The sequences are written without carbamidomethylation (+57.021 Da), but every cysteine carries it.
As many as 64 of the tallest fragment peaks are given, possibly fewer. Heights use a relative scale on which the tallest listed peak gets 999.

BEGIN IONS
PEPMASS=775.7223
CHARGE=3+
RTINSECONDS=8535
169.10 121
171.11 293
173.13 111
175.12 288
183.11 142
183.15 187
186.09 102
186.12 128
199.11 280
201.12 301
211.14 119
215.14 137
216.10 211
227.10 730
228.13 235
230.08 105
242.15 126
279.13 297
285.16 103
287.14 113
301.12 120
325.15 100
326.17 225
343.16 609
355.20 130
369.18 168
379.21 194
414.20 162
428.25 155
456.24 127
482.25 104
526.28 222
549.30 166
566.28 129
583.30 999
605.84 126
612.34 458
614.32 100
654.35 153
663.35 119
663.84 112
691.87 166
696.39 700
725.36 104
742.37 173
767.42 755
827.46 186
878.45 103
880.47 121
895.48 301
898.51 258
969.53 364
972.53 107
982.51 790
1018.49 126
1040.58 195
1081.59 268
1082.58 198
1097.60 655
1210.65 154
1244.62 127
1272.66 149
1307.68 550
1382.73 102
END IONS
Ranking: {"LNDASLQFEPEVSQALGFGFR": "99%"}
Chemical formula: C105H157N27O33; Precursor error: +0.6 ppm; Matched intensity: 64%; Source protein: Elongation factor 4 (lepA, Q1LKM8); Location: 319-339; Organism: Cupriavidus metallidurans; Measured neutral mass: 2324.145 Da; Order not fixed by the main ion series: L1-N2, S5-L6, F8-E9, P10-E11, G19-F20
Peak labels: {"y1 +R": 175.12, "y3 +GF": 379.21, "y4 +F": 526.28, "y5 +G": 583.30, "y6 +L": 696.39, "y7 +A": 767.42, "y8 +Q": 895.48, "y9 +S": 982.51, "y10 +V": 1081.59, "y12 +PE": 1307.68, "y12^2": 654.35, "b2 +LN": 228.13, "b3 +D": 343.16, "b4 +A": 414.20, "b6 +SL": 614.32, "b7 +Q": 742.37, "b9 +FE": 1018.49, "y5-17": 566.28, "y8-17": 878.45, "b3-18": 325.15, "b7-17": 725.36, "internal LG": 171.11, "internal SL-28": 173.13, "internal SL-18": 183.11, "internal EP-28": 199.11, "internal SL": 201.12, "internal SQ": 216.10, "internal EP": 227.10, "internal ND": 230.08, "internal LQ": 242.15, "internal SQA": 287.14, "internal NDA": 301.12, "internal PEV": 326.17}

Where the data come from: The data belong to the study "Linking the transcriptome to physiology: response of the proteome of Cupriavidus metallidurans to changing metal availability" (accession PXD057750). In terms of species, the sample is from Cupriavidus metallidurans CH34. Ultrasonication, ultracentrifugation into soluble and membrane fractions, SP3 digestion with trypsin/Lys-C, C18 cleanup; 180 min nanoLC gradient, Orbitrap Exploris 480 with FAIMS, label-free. Experimental condition: medium: Tris-buffered mineral salt medium with sodium gluconate. Peptides were generated by digestion with trypsin. Spectra were acquired by HCD fragmentation; the instrument was Orbitrap Exploris 480.